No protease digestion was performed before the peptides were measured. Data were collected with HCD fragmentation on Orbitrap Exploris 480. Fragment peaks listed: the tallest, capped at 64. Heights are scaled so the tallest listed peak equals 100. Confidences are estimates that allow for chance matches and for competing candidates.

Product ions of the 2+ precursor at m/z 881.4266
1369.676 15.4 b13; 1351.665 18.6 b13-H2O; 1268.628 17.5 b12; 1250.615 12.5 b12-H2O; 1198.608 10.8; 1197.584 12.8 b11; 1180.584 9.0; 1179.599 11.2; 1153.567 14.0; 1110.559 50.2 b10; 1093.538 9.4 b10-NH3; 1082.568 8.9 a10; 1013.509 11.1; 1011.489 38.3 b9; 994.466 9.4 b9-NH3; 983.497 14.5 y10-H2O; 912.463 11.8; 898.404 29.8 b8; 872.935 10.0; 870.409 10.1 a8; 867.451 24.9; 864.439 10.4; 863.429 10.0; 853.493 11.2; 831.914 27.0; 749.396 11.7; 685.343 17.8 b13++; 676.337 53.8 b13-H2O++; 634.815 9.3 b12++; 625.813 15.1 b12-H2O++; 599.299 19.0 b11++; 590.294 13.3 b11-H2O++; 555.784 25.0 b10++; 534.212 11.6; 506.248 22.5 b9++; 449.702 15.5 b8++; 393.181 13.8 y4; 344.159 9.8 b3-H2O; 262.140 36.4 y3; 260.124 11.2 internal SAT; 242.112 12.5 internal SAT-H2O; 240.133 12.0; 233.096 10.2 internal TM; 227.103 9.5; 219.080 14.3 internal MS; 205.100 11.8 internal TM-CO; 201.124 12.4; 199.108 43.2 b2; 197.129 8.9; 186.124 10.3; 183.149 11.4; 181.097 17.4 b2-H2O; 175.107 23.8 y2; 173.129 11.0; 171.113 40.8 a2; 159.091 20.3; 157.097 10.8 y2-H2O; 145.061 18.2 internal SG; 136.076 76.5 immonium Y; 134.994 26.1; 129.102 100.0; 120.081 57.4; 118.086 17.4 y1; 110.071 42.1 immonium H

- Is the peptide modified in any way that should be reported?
  No, nothing to report.

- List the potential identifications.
  PTYGDLNHLVSATMSGV
Assignment confidence: 0.99
Alternatives: none in contention

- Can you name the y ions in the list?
  y1, y2, y3 and y4.

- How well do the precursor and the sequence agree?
  The calculated value is m/z 881.4274, and the resulting error is -1.0 ppm.

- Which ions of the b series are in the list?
  b2, b8, b9, b10, b11, b12 and b13.